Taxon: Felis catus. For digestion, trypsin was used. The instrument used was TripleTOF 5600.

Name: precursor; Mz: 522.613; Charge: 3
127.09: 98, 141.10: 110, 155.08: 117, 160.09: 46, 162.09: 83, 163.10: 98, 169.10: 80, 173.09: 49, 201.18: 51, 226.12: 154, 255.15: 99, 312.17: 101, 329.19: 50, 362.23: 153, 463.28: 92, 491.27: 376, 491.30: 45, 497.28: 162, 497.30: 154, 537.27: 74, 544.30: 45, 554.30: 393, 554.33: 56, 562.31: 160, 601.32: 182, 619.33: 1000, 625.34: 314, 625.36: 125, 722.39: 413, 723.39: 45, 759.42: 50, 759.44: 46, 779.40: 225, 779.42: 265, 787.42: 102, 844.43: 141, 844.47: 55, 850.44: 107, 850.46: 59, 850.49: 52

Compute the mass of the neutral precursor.
1564.817 Da [(m/z − 1.00728) × 3].

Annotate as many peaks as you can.
y3 329.19
y5 497.28
y6 554.30
y7 625.34
y8 722.39
y9 779.42
y10 850.46
b1 362.23
b2 491.27
b3 562.31
b4 619.33
b6 787.42
b7 844.43
y2-17 255.15
y3-17 312.17
y6-17 537.27
b3-18 544.30
b4-18 601.32
a2 463.28
internal-GP-28 127.09
internal-PA-28 141.10
internal-GP 155.08
internal-PA 169.10
internal-AGP 226.12

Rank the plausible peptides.
[iTRAQ8plex]-GEAGPAGPAGPAGPR
Match probability: 0.99
Next best: none in contention

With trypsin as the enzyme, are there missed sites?
The peptide contains none.